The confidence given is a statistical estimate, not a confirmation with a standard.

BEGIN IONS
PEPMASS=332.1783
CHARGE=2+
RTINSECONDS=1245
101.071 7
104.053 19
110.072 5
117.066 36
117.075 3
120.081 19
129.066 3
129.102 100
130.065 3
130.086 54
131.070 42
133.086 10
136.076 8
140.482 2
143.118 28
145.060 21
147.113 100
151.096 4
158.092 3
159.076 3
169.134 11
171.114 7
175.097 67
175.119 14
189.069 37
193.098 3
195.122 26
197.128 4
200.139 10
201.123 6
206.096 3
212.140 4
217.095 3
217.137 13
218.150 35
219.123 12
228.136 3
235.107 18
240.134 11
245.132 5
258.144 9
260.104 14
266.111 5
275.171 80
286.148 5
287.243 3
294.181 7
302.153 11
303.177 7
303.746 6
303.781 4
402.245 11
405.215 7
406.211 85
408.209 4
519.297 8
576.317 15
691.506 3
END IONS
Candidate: SGIMGAK (firm)
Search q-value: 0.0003
Stretches of unproven order: none
What each peak is: 147.113 y(1); 218.150 y(2); 275.171 y(3); 406.211 y(4); 519.297 y(5); 576.317 y(6); 145.060 b(2); 258.144 b(3); 129.102 y(1)-H2O; 130.086 y(1)-NH3; 200.139 y(2)-H2O; 201.123 y(2)-NH3; 240.134 b(3)-H2O; 117.066 a(2); 101.071 internal GA-CO; 129.066 internal GA; 143.118 internal GI-CO; 171.114 internal GI; 189.069 internal MG; 217.137 internal IM-CO; 245.132 internal IM; 260.104 internal MGA; 302.153 internal GIM; 104.053 imm(M)

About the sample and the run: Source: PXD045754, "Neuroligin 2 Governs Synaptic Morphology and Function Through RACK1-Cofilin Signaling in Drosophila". Organism(s): Drosophila melanogaster. Sample conditions: extract: affinity pull-down. Enzymatic digestion was performed using trypsin. Instrument and fragmentation method: Q Exactive, HCD.